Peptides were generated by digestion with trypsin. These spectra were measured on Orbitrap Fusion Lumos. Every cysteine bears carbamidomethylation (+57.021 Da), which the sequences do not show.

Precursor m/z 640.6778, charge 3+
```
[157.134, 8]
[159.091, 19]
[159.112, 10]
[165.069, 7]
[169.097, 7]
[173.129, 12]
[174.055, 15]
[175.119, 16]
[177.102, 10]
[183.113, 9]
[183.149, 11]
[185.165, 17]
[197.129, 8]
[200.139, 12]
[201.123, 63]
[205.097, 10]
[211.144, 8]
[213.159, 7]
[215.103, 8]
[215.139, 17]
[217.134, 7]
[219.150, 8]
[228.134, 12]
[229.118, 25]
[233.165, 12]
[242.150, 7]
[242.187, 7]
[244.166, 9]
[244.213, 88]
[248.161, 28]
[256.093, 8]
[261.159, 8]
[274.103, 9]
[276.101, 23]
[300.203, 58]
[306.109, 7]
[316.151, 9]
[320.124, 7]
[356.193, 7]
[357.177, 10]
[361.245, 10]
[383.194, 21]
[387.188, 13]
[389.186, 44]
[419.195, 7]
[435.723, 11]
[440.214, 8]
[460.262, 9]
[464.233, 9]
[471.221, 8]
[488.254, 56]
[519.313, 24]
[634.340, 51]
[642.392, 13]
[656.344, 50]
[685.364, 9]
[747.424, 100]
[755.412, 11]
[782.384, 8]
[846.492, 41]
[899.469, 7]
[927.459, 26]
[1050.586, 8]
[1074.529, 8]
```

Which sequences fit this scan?
M(+15.99)QIVPAVDGFVIDSAITK
Assignment confidence: 99%

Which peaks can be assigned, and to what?
- y7, 747.424
- int(ID-CO), 201.123
- b4, 488.254
- y6, 634.340
- b6, 656.344
- b3, 389.186
- y8, 846.492
- y2, 248.161
- b9, 927.459
- int(ID), 229.118
- y5, 519.313
- b2, 276.101
- int(PAVD), 383.194
- int(IV-CO), 185.165
- int(IT), 215.139
- int(IDSA), 387.188
- b7, 755.412
- y3, 361.245
- int(GF-CO), 177.102
- int(GF), 205.097
- int(IDS), 316.151
- int(DSA), 274.103
- a4, 460.262
- y10, 1050.586
- b10, 1074.529
- int(DSA-H2O), 256.093
- int(PAVDG), 440.214
- int(VD), 215.103
- int(VP), 197.129
- a9, 899.469
- int(IV), 213.159
- int(VDGF), 419.195
- int(PA), 169.097
- int(DGF), 320.124
- int(QI), 242.150

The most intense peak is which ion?
m/z 747.424 = y7; the last 7 residues (IDSAITK), charge 1+.

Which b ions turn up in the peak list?
b2, b3, b4, b6, b7, b9 and b10.